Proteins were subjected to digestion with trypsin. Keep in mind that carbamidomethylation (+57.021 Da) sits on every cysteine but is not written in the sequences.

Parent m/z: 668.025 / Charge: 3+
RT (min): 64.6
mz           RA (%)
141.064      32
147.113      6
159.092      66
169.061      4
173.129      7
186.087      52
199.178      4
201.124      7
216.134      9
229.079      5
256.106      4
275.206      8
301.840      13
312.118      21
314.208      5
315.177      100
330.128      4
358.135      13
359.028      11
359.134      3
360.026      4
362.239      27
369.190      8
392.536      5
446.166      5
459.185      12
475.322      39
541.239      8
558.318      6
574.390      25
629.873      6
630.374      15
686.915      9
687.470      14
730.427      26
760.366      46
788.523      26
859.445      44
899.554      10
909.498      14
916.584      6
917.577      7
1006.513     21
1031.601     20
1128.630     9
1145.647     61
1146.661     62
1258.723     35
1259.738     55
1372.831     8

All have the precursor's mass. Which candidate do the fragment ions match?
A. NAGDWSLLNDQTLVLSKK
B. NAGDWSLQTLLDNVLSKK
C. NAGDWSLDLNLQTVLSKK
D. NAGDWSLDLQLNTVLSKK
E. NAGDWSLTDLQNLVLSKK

A
Matches (b and y ions) = 14 for A, 9 for B, 10 for C, 9 for D and 10 for E.

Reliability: very high
Annotation: 147.113 (y1), 275.206 (y2), 362.239 (y3), 475.322 (y4), 574.390 (y5), 687.470 (y6), 788.523 (y7), 916.584 (y8), 1031.601 (y9), 1145.647 (y10), 1258.723 (y11), 629.873 (y11^2), 186.087 (b2), 358.135 (b4), 899.554 (y8-17), 1128.630 (y10-17), 169.061 (b2-17), 173.129 (internal SL-28), 201.124 (internal SL), 216.134 (internal SK), 314.208 (internal SLL), 359.134 (internal GDW), 446.166 (internal GDWS), 459.185 (internal NDQT), 159.092 (imm W), 1146.661 (y10 isotope)